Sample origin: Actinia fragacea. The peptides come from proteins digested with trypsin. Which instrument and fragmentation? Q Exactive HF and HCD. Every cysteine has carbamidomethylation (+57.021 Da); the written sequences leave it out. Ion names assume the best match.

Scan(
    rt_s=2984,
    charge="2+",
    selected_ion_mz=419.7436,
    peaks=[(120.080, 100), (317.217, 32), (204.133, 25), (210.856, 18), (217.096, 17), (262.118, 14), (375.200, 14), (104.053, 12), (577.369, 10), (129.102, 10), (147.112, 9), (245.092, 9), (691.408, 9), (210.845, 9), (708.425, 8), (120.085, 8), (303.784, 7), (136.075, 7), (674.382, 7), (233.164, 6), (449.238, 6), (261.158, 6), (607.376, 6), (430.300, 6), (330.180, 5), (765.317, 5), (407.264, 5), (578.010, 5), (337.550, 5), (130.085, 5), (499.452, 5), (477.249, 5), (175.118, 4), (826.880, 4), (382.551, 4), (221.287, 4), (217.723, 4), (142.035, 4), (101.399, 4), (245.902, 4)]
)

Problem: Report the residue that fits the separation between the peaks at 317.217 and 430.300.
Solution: The spacing comes out at 113.083. That corresponds to leucine or isoleucine (L/I), residue mass 113.084.

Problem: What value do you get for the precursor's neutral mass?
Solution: Neutral mass = 2 × (m/z − 1.00728) = 837.473 Da.

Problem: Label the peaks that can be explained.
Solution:
* 147.112 = y1 +K
* 204.133 = y2 +G
* 317.217 = y3 +I
* 430.300 = y4 +I
* 577.369 = y5 +F
* 691.408 = y6 +N
* 262.118 = b2 +FN
* 129.102 = y1-H2O
* 130.085 = y1-NH3
* 674.382 = y6-NH3
* 245.092 = b2-NH3
* 233.164 = FI-CO internal
* 261.158 = FI internal
* 375.200 = NFI internal
* 120.080 = imm(F)

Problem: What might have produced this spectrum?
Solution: FNFIIGK
Est. probability: 0.99

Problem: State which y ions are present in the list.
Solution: y1, y2, y3, y4, y5 and y6.

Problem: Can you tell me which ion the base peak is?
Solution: m/z 120.080: imm(F), the immonium ion of phenylalanine.

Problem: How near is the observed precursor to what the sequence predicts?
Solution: The calculated m/z is 419.7447, so the error is -2.7 ppm.